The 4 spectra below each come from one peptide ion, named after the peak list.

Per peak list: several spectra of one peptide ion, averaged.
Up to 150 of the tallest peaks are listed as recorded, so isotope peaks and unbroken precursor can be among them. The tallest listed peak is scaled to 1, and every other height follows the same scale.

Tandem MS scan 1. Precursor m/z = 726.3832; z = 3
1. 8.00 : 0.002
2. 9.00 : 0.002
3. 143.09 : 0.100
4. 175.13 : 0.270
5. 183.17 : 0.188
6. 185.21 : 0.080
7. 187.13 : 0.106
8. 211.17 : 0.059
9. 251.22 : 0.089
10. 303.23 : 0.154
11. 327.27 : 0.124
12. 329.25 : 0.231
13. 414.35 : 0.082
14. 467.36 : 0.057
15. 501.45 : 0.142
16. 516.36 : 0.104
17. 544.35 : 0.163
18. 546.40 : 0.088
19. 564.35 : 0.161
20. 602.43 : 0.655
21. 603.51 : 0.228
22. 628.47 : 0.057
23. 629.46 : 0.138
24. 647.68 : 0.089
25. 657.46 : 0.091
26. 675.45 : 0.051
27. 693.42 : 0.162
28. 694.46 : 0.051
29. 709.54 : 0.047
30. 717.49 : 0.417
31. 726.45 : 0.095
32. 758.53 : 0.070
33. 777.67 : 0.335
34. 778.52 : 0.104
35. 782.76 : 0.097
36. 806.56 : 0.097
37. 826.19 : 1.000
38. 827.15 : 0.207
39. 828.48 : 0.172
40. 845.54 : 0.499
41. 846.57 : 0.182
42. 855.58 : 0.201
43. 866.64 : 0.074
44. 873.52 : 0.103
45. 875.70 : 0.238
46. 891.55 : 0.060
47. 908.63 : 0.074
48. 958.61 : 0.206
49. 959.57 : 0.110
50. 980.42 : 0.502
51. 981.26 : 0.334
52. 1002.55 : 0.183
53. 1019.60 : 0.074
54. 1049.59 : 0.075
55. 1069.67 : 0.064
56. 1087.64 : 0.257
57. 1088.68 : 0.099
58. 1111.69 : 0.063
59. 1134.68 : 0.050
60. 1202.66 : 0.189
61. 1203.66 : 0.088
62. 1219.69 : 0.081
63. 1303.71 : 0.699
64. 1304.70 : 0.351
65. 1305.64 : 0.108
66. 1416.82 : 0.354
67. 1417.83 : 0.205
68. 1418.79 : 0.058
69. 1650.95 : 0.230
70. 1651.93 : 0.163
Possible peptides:
1. TVQVVPHITDEIQDWIQR (0.99)
Monoisotopic mass: 2176.1277 Da | Explained intensity: 64%
Ions assigned:
175.13 → y1
303.23 → y2
602.43 → y4
717.49 → y5
845.54 → y6
958.61 → y7
1087.64 → y8
544.35 → y8 2+
1202.66 → y9
1303.71 → y10
1416.82 → y11
777.67 → y12 2+
1650.95 → y13
826.19 → y13 2+
875.70 → y14 2+
329.25 → b3
1219.69 → b11
828.48 → y6-NH3
1069.67 → y8-H2O
866.64 → y14-H2O 2+
183.17 → b2-H2O
603.51 → y4 isotope
846.57 → y6 isotope
959.57 → y7 isotope
1088.68 → y8 isotope
1203.66 → y9 isotope
1304.70 → y10 isotope
1417.83 → y11 isotope
1651.93 → y13 isotope

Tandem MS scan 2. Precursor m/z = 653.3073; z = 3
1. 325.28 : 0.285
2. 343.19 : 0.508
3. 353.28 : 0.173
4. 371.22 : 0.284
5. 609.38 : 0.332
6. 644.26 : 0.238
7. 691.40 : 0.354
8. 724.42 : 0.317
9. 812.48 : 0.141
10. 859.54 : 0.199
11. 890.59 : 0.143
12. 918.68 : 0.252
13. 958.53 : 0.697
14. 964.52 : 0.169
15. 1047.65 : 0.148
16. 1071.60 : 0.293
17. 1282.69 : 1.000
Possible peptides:
1. TDC[Carbamidomethyl]TVVPNLSFDTHHSK (0.90)
Monoisotopic mass: 1956.9000 Da | Explained intensity: 62%
Ions assigned:
371.22 → y3
609.38 → y5
724.42 → y6
958.53 → y8
1071.60 → y9
1282.69 → y11
691.40 → y12 2+
353.28 → y3-H2O

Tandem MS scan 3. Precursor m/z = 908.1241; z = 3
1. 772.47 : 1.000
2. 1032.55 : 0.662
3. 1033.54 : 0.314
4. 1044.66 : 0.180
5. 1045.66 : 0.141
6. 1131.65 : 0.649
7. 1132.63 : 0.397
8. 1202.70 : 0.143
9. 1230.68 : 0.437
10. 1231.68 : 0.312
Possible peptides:
1. RPASNMDPYVVTSM[Oxidation]IAETTIVWKP (0.85)
2. something unlisted (0.15)
Monoisotopic mass: 2721.3506 Da | Explained intensity: 100%
Ions assigned:
1044.66 → y9
772.47 → b7
1032.55 → b9
1131.65 → b10
1230.68 → b11
1202.70 → a11
1033.54 → b9 isotope
1045.66 → y9 isotope
1132.63 → b10 isotope
1231.68 → b11 isotope

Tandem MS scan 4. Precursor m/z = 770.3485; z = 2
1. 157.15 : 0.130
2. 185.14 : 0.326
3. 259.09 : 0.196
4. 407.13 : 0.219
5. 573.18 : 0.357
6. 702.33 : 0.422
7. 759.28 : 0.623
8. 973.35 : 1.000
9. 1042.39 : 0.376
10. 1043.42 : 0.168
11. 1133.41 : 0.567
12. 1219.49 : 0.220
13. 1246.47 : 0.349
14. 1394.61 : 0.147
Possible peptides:
1. RGDDEWVDC[Carbamidomethyl]IFK (0.90)
Monoisotopic mass: 1538.6824 Da | Explained intensity: 61%
Ions assigned:
407.13 → y3
573.18 → b5
759.28 → b6
973.35 → b8
1133.41 → b9
1246.47 → b10

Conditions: The material is from Zea mays. Fragmentation by HCD. Fragment tolerance: 0.5 m/z.